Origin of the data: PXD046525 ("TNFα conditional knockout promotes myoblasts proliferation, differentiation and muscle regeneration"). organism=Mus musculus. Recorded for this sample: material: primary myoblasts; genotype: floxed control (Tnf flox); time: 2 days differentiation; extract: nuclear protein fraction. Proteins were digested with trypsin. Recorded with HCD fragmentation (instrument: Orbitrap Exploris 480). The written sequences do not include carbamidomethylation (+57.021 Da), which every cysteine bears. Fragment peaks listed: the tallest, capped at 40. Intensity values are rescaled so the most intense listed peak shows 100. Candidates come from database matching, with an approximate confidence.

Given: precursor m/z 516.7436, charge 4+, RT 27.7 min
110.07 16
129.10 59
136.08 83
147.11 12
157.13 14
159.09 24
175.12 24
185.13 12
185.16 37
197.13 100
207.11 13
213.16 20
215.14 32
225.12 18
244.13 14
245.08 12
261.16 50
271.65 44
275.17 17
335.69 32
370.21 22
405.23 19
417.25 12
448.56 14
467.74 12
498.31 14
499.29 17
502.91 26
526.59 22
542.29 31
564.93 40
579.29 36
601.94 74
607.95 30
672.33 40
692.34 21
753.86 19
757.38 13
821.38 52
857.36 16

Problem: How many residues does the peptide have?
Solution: Its length is 16 residues.

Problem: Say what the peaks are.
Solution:
| m/z | ion |
|---|---|
| 175.12 | y1 |
| 405.23 | y3 |
| 542.29 | y4 |
| 271.65 | y4(2+) |
| 335.69 | y5(2+) |
| 579.29 | y9(2+) |
| 672.33 | y10(2+) |
| 448.56 | y10(3+) |
| 753.86 | y11(2+) |
| 502.91 | y11(3+) |
| 526.59 | y12(3+) |
| 564.93 | y13(3+) |
| 607.95 | y14(3+) |
| 225.12 | b2-H2O |
| 215.14 | a2 |
| 244.13 | internal KD |
| 245.08 | internal ED |
| 110.07 | immonium H |
| 136.08 | immonium Y |
| 159.09 | immonium W |

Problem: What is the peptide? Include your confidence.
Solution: ELEDAYWKDEDKHVMR
Probability correct: 99%

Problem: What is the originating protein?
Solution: Coiled-coil domain-containing protein 124 (Ccdc124, Q9D8X2), residues 33 to 48.

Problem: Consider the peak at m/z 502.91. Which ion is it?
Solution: Ion y11(3+) is the peak at m/z 502.91: the last 11 residues (YWKDEDKHVMR), charge 3+.